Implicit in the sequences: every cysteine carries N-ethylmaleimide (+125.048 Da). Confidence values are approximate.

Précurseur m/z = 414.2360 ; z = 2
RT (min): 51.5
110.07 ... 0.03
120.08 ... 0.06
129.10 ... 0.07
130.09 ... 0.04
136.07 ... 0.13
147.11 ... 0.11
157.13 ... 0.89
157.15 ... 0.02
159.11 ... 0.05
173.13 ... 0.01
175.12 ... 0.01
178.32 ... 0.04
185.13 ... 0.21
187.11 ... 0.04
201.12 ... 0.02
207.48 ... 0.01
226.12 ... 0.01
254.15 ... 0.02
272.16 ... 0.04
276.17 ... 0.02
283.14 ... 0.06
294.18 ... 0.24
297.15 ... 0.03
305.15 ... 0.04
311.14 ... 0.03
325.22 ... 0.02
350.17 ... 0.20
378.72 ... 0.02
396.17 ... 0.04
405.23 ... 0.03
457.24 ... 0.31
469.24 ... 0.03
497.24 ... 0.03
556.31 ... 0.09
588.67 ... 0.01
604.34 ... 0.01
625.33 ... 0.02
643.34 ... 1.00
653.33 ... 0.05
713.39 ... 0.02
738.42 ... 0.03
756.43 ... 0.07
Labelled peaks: 120.08 [imm F] | 129.10 [y1-H2O+] | 130.09 [y1-NH3+] | 136.07 [imm Y] | 147.11 [y1+] | 157.13 [a2+] | 159.11 [int. SV-CO] | 173.13 [int. LS-CO] | 185.13 [b2+] | 187.11 [int. SV] | 201.12 [int. LS] | 254.15 [b3-H2O+] | 272.16 [b3+] | 276.17 [y2-H2O+] | 283.14 [int. YF-CO] | 294.18 [y2+] | 311.14 [int. YF] | 350.17 [int. SVY] | 378.72 [y6++] | 405.23 [parent-H2O++] | 457.24 [y3+] | 497.24 [int. SVYF] | 556.31 [y4+] | 625.33 [y5-H2O+] | 643.34 [y5+] | 738.42 [y6-H2O+] | 756.43 [y6+]
What it could be:
1. ALSVYFK - confident
PTMs: none
Formula: C41H62N8O10
Theoretical neutral mass: 826.4589 Da
Mass error: -1.7 ppm
Share of listed intensity explained: 91%
Precursor neutral mass: 826.457 Da
Order taken from the database: none

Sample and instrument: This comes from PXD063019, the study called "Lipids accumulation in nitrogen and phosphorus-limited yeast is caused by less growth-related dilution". The study covers Yarrowia lipolytica and Rhodotorula toruloides. Conditions of this sample: strain: IFO0880; material: cells; method: label-free data-dependent acquisition, Orbitrap Fusion Lumos. Digestion was done with trypsin. Dissociation method: HCD.